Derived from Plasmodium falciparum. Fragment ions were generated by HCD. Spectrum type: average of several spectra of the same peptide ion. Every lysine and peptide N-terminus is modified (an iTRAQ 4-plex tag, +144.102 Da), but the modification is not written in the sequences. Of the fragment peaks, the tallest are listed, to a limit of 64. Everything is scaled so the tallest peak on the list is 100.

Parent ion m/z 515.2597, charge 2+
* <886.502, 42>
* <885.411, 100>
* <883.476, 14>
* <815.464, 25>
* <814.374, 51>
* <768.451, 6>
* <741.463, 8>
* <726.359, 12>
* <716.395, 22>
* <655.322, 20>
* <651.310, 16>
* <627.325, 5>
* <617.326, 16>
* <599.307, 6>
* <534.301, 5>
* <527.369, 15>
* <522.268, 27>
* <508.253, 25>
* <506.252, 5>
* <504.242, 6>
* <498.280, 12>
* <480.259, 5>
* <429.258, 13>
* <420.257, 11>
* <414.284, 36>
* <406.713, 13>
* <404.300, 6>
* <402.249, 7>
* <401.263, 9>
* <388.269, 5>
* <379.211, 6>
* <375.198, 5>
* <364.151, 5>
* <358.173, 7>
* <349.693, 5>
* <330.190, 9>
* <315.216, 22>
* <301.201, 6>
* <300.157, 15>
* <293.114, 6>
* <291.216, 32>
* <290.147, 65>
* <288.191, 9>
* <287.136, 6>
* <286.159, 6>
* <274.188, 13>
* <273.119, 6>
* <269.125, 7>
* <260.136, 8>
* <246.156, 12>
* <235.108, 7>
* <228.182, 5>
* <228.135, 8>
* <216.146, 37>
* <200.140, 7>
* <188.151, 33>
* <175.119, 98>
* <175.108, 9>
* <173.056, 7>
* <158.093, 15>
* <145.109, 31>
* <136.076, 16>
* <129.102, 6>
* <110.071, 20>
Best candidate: AYEFAER (99%)
Molecular formula: C44[13C]3H68N11[15N]O14; Calculated mass: 1028.5049 Da; Bonds covered: 6 of 6; Residues the ladder does not order: none
Ions assigned:
* 175.119 = y1
* 375.198 = y3
* 522.268 = y4
* 651.310 = y5
* 814.374 = y6
* 216.146 = b1
* 379.211 = b2
* 508.253 = b3
* 655.322 = b4
* 726.359 = b5
* 158.093 = y1-NH3
* 287.136 = y2-NH3
* 358.173 = y3-NH3
* 188.151 = a1
* 480.259 = a3
* 627.325 = a4
* 506.252 = precursor-H2O²⁺
* 136.076 = imm(Y)
* 145.109 = intact tag